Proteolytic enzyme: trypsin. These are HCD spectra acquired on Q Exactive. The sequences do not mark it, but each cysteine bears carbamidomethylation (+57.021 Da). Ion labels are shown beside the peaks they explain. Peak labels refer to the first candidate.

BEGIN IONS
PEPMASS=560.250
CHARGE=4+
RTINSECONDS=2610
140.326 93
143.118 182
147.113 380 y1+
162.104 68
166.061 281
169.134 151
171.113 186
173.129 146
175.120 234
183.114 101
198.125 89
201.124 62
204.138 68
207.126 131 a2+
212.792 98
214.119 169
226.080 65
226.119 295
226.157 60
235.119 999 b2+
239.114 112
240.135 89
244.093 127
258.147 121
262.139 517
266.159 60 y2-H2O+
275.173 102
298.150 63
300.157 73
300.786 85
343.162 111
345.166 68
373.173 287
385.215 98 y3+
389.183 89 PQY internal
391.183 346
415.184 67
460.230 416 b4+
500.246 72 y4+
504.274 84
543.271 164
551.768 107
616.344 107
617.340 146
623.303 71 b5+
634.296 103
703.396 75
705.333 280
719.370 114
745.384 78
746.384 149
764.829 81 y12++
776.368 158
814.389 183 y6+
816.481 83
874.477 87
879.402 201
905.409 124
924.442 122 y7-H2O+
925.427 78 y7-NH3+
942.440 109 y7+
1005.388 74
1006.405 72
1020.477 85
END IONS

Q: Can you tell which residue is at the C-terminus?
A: Lysine, symbol K.

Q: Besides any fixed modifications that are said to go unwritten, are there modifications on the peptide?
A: No, none to report.

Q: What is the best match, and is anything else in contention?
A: PHPQYSGDNYHQWQDTHK (almost certain, 99%)